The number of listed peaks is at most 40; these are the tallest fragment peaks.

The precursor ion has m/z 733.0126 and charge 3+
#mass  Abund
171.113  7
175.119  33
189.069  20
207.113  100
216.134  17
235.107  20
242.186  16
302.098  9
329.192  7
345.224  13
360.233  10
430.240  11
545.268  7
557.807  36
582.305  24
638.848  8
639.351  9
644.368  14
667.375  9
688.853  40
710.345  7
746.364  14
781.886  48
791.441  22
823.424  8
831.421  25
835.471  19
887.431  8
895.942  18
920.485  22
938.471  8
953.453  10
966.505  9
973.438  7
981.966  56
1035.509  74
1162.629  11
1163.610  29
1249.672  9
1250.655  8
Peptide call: SFGDEVADFDNGRLNAEGKR
Estimated confidence: almost certain
PTMs: none; Molecular formula: C92H141N29O34; Intensity explained: 53%; Cleavages seen: 10 of 19; Organism: Ruegeria pomeroyi; Precursor neutral mass: 2196.016 Da
Ions assigned:
y1 175.119
y3 360.233
y10^2+ 557.807
y12^2+ 688.853
y13^2+ 746.364
y14^2+ 781.886
y15^2+ 831.421
y16^2+ 895.942
y17^2+ 953.453
y18^2+ 981.966
b2 235.107
y16-NH3^2+ 887.431
a2 207.113
internal-VA 171.113
internal-GDE 302.098
Probably mixed in: GMLKDEFTITGPR, charge 2, m/z 732.88; its peaks: b2 189.069, y3 329.192, y4 430.240, y6 644.368, y7 791.441, y8 920.485, y9 1035.509, y10 1163.610

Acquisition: The study covers Alteromonas macleodii and Ruegeria pomeroyi DSS-3. Sample details: strain: DSS-3; material: cells; medium: acetate. For digestion, trypsin was used. Run on Orbitrap Fusion.